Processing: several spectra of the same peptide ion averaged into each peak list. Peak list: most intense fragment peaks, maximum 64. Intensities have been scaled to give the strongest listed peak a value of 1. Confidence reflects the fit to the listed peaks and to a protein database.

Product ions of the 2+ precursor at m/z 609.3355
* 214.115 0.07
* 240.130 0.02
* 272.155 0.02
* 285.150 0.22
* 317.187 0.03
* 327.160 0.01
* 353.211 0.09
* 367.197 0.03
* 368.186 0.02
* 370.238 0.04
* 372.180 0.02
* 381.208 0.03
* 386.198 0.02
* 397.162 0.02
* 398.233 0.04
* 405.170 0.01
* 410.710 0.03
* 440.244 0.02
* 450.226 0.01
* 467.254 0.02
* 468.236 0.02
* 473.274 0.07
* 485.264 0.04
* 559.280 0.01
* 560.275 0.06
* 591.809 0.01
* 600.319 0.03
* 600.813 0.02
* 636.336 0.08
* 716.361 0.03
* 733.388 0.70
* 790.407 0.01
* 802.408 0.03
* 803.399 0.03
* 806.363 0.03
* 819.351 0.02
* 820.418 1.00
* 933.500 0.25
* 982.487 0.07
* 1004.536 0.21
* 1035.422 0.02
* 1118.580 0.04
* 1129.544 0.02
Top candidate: VNAISPYGVAAR, probability 99%
Formula: C54H88N16O16 | Share of listed intensity explained: 86% | Backbone bonds with an ion: 8 of 11 | Order taken from the database: G8-V9, A10-R12
Fragment annotation:
214.115  b2
272.155  AIS internal
285.150  b3
317.187  y3
367.197  y7++
370.238  a4
381.208  b4-NH3
386.198  NAIS internal
398.233  b4
405.170  SPYG internal
410.710  y8++
467.254  y9++
468.236  b5-NH3
473.274  y5
485.264  b5
559.280  PYGVAA internal
600.319  prec-H2O++
600.813  prec-NH3++
636.336  y6
716.361  y7-NH3
733.388  y7
803.399  y8-NH3
820.418  y8
933.500  y9
1004.536  y10
1118.580  y11

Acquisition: Organism of origin: Zea mays. Acquired with CID fragmentation.